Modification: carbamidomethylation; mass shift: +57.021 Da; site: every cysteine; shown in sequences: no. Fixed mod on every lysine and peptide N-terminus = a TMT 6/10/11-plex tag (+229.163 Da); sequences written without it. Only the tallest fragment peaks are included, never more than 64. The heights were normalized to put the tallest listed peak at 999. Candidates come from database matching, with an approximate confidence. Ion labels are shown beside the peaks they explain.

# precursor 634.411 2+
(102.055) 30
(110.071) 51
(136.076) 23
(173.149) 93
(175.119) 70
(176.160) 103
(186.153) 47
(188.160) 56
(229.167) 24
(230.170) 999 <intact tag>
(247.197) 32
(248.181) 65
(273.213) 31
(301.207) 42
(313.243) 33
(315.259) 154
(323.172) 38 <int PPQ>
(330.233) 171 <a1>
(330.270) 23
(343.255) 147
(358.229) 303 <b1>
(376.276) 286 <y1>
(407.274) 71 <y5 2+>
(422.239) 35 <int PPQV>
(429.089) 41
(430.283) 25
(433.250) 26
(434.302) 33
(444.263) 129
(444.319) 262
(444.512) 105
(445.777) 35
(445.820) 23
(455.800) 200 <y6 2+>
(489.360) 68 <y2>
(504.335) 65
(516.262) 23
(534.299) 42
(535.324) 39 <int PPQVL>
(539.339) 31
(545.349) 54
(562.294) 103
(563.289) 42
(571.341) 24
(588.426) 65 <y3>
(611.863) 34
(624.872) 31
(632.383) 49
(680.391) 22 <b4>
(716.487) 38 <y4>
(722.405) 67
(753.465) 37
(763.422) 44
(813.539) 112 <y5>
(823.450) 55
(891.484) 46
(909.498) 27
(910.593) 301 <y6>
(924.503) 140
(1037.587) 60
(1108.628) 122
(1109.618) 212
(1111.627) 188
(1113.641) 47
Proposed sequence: QPPQVLK 99%
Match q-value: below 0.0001
Precursor neutral mass: 1266.807 Da
Residues the ladder does not order: none

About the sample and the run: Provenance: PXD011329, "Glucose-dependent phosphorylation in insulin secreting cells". Source organism: Rattus norvegicus. RIPA lysis, TCEP reduction, iodoacetamide alkylation, methanol/chloroform precipitation, trypsin/LysC digestion, TMT10plex labelling and pooling, TiO2 phosphopeptide enrichment; nano RP-LC MS/MS on an LTQ Orbitrap Elite with C18 PepMap columns. Recorded for this sample: strain: INS-1E; material: cell lysate; medium: Krebs-Ringer bicarbonate HEPES buffer; multiplexed conditions: high glucose 16.7 mM and low glucose 2.5 mM at 5, 30 and 60 min. The proteins had been digested by trypsin. Acquisition instrument: LTQ Orbitrap Elite.